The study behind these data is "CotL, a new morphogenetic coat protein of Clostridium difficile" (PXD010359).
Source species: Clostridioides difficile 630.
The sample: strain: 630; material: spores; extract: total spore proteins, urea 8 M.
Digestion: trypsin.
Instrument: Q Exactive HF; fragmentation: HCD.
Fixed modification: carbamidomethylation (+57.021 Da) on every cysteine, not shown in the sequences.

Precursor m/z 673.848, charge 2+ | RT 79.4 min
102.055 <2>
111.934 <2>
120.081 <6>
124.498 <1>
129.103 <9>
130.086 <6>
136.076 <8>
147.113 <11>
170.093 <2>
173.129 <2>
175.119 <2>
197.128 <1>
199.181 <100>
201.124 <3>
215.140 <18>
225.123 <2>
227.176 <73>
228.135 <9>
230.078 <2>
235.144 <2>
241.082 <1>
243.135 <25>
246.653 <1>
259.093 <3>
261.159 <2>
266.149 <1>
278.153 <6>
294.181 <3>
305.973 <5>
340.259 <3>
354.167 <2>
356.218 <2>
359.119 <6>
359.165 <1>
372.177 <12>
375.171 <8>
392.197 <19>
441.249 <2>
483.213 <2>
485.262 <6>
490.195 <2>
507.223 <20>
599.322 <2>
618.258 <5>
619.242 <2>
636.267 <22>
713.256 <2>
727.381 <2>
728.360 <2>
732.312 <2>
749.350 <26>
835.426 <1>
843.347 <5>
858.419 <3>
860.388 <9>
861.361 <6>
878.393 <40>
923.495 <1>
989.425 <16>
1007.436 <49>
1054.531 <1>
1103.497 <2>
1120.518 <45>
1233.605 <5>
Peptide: LLIEELEDNMK
Certainty: 99%
Molecular formula: C58H99N13O21S | Monoisotopic mass: 1345.6799 Da | Intensity explained: 88% | Bond coverage: 10 of 10
Marked peaks:
147.11  y1
278.15  y2
392.20  y3
507.22  y4
636.27  y5
749.35  y6
878.39  y7
1007.44  y8
1120.52  y9
1233.61  y10
227.18  b2
340.26  b3
129.10  y1-H2O
130.09  y1-NH3
375.17  y3-NH3
490.20  y4-NH3
618.26  y5-H2O
619.24  y5-NH3
860.39  y7-H2O
861.36  y7-NH3
989.43  y8-H2O
1103.50  y9-NH3
199.18  a2
215.14  int IE-CO
225.12  int IE-H2O
230.08  int DN
241.08  int EE-H2O
243.14  int IE
259.09  int EE
354.17  int IEE-H2O
356.22  int LIE
359.12  int EDN
372.18  int IEE
485.26  int LIEE
102.06  imm. E